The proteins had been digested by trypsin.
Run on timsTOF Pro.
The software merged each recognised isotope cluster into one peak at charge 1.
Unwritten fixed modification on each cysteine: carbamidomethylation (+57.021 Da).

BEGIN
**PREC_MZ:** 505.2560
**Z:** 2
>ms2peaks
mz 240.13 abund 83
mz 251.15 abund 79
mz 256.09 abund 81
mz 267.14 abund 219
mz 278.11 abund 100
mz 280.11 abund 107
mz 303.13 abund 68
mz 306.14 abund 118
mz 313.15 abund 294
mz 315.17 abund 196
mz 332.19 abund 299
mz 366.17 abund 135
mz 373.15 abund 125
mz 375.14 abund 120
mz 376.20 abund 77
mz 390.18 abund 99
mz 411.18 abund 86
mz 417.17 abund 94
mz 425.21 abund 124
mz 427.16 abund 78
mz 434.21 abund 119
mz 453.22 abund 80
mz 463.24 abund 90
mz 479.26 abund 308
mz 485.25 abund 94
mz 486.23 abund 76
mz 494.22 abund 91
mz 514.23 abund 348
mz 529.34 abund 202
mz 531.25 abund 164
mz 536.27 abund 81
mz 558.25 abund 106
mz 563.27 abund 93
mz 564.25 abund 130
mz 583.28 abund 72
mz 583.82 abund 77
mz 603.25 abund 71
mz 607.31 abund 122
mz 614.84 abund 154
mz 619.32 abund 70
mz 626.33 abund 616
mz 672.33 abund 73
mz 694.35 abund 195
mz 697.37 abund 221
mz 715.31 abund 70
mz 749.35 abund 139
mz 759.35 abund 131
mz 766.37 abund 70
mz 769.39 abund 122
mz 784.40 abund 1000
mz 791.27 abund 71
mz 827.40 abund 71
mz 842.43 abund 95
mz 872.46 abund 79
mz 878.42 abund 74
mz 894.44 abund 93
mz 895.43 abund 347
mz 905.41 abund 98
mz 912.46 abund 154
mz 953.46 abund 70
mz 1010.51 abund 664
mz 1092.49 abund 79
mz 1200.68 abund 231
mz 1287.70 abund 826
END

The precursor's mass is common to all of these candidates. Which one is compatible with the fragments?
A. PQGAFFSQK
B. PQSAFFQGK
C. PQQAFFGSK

B; PQSAFFQGK. b and y ions that find a matching peak: 2 for A, 9 for B and 3 for C.

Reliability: very strong
Explained peaks:
* 240.13 = y4^2
* 306.14 = internal-SAF
* 313.15 = b3
* 315.17 = y3-17
* 332.19 = y3
* 366.17 = b4-18
* 479.26 = y4
* 514.23 = b5-17
* 531.25 = b5
* 626.33 = y5
* 697.37 = y6
* 766.37 = y7-18
* 784.40 = y7
* 894.44 = y8-18
* 895.43 = y8-17
* 912.46 = y8